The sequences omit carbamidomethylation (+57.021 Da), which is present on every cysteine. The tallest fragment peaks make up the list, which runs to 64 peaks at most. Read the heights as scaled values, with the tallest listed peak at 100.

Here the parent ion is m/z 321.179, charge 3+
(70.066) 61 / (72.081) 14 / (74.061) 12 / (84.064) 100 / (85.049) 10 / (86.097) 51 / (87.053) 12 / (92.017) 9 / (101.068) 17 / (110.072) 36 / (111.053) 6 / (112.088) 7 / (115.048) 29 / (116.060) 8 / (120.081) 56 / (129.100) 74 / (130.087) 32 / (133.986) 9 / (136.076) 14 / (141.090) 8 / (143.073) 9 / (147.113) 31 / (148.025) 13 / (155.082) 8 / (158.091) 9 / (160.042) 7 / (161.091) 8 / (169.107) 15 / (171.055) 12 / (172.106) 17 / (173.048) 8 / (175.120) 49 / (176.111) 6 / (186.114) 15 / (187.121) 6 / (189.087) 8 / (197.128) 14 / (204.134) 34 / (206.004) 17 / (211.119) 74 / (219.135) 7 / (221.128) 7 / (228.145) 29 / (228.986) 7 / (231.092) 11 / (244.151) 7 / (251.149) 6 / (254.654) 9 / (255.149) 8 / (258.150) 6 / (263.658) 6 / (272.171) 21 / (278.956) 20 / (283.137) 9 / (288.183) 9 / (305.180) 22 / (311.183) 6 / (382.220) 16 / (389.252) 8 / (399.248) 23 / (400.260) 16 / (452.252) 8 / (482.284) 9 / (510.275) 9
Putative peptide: ARPGQFTGK (0.99)
Chemical formula: C42H68N14O12
Theoretical neutral mass: 960.5141 Da
Matched intensity: 34%
Bond coverage: 6 of 8
Protein's organism: Mus musculus
Observed mass: 960.515 Da
Stretches of unproven order: A1-R2, P3-G4
Peak identities: immonium P 70.066, y1++ 74.061, immonium R-NH3 112.088, immonium F 120.081, y1-NH3+ 130.087, y1+ 147.113, y2+ 204.134, b2-NH3+ 211.119, b2+ 228.145, y3+ 305.180, internal RPG 311.183, b4+ 382.220, y4+ 452.252, a5+ 482.284, b5+ 510.275

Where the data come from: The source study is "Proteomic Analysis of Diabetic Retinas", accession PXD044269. Species of origin: Mus musculus. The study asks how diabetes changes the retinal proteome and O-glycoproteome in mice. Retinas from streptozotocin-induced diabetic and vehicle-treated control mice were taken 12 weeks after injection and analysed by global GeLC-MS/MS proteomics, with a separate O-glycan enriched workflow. Conditions of this sample: strain: C57BL/6J; material: retina; extract: global proteome (no glycan enrichment). Enzyme used for proteolysis: trypsin. Mass spectrometer: LTQ Orbitrap Velos.